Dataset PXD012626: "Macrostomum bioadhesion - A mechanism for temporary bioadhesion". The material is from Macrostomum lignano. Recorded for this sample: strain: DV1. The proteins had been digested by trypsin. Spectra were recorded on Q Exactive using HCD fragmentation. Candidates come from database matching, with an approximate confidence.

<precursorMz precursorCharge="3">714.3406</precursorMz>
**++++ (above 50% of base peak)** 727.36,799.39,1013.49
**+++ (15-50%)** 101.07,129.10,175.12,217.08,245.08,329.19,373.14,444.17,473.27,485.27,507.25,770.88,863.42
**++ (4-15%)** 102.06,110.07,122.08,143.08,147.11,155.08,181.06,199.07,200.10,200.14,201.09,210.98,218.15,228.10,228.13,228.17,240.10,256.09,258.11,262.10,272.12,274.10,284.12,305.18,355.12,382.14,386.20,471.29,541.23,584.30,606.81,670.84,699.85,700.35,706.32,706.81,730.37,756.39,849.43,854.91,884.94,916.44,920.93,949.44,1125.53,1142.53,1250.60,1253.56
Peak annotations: y(1) at 147.11, y(2) at 218.15, y(3) at 305.18, y(5) at 473.27, y(7) at 730.37, y(9) at 916.44, y(10) at 1013.49, y(10)²⁺ at 507.25, y(11) at 1142.53, y(13)²⁺ at 699.85, y(16)²⁺ at 849.43, y(17)²⁺ at 884.94, b(2) at 245.08, b(3) at 373.14, b(4) at 444.17, b(13)²⁺ at 706.32, y(1)-H2O at 129.10, y(2)-H2O at 200.14, y(5)-H2O²⁺ at 228.13, y(6)-NH3 at 584.30, y(12)-NH3 at 1253.56, b(3)-H2O at 355.12, a(2) at 217.08, int. AAE at 272.12, int. EPG at 284.12, int. KQE at 386.20, int. PGEEQ at 541.23, Q immonium at 101.07, E immonium at 102.06, y(13)²⁺ M+1 at 700.35
What it could be:
#1 DEQAAEVKQEPGEEQPASAK (99%)
Error: +3.7 ppm; Order not fixed by the main ion series: D1-E2, A5-V7, K8-Q9, G12-E13, E14-Q15, P16-A17